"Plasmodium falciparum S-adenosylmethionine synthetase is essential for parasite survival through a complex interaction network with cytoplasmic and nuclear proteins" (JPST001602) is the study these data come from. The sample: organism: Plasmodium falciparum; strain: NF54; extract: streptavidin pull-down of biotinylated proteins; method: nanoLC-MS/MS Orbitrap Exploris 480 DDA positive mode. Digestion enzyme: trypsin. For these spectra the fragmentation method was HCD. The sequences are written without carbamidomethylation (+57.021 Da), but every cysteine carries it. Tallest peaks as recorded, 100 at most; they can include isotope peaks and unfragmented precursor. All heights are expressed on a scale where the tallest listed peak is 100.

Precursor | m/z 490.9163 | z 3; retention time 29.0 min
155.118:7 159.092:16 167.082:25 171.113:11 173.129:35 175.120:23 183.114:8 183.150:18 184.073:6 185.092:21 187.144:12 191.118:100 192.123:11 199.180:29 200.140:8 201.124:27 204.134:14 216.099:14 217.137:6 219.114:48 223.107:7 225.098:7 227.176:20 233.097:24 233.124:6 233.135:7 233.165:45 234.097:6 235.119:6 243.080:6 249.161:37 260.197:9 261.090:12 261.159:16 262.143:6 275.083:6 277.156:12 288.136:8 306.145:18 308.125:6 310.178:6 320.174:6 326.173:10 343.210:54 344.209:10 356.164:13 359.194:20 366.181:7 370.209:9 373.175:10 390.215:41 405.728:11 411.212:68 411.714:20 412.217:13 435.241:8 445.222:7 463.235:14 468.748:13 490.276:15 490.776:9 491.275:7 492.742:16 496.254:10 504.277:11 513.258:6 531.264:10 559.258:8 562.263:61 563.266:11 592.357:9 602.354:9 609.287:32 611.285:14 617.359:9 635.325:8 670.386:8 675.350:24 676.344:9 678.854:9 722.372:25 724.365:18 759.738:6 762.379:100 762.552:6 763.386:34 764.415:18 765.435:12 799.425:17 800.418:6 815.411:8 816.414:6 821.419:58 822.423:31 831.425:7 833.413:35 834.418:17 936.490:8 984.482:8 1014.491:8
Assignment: EMILYPIDHPDK, probability 99%
PTMs: none | Calculated monoisotopic mass: 1469.7225 Da | Matched intensity: 20% | Bond coverage: 8 of 11 | Observed mass: 1469.727 Da | Order not shown by the fragments: E1-M2, D11-K12
Matched peaks: 233.097 = a(2)+; 243.080 = b(2)-H2O+; 261.090 = b(2)+; 262.143 = y(2)+; 306.145 = y(5)++; 356.164 = b(3)-H2O+; 359.194 = y(3)+; 411.212 = y(7)++; 411.714 = y(7)++ iso1; 412.217 = y(7)++ iso2; 492.742 = y(8)++; 496.254 = y(4)+; 611.285 = y(5)+; 724.365 = y(6)+; 821.419 = y(7)+; 822.423 = y(7)+ iso1; 984.482 = y(8)+
Another precursor seems to contribute: FASLGDWGK (2+), giving 204.134 = y(2)+; 219.114 = b(2)+; 390.215 = y(3)+; 562.263 = y(5)+; 675.350 = y(6)+; 762.379 = y(7)+